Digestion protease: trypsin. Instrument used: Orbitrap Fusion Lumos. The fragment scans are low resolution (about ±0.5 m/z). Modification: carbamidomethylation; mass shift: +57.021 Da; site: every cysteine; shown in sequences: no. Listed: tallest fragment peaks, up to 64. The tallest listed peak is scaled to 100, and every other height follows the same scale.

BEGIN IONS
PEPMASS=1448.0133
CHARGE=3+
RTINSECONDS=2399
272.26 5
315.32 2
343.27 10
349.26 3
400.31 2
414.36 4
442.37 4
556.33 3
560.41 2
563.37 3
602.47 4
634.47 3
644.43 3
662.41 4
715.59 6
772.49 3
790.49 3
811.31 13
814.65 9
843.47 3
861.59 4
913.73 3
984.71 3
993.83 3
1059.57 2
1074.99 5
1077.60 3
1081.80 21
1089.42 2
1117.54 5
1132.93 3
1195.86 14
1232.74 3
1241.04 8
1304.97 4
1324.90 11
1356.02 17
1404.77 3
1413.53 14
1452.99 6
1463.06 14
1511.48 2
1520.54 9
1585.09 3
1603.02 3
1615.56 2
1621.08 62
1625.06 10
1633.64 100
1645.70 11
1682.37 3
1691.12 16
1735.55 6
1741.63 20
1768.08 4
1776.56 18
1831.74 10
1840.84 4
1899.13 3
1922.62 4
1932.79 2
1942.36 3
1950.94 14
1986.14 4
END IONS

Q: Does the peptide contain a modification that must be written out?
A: No, nothing to report.

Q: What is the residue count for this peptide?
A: The peptide has 40 residues.

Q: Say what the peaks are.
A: y5 602.47, y6 +I 715.59, y7 +V 814.65, y8 +V 913.73, y9 +A 984.71, y10 +P 1081.80, y11 +N 1195.86, y12 +E 1324.90, y13 +K 1452.99, y15 +PA 1621.08, y15++ 811.31, y17 +YD 1899.13, y18 +S 1986.14, y18++ 993.83, y20++ +DY 1132.93, y24++ 1356.02, y25++ +D 1413.53, y26++ +V 1463.06, y27++ +D 1520.54, y28++ +E 1585.09, y29++ +P 1633.64, y30++ +D 1691.12, y31++ +T 1741.63, y33++ +QA 1840.84, y34++ +Y 1922.62, y35++ +G 1950.94, b3 +GVD 272.26, b4 +A 343.27, b5 +V 442.37, b7 +GY 662.41, b8 +Q 790.49, b9 +A 861.59, b11 +TD 1077.60, y15-H2O 1603.02, y27-H2O++ 1511.48, y32-H2O++ 1768.08, b7-H2O 644.43, b8-H2O 772.49, b9-H2O 843.47, b11-H2O 1059.57, a4 315.32, a5 414.36, a7 634.47

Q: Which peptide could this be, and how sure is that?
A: GVDAVGYQATDPEDVDTESEDYSYDPAKENPAVVINSLIR
How sure: 99%

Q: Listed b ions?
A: b3, b4, b5, b7, b8, b9 and b11.

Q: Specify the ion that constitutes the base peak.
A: Identity of m/z 1633.64: y29++ - the last 29 residues (PEDVDTESEDYSYDPAKENPAVVINSLIR), charge 2+.

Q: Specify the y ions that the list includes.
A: y5, y6, y7, y8, y9, y10, y11, y12, y13, y15, y17, y18, y20, y24, y25, y26, y27, y28, y29, y30, y31, y33, y34 and y35.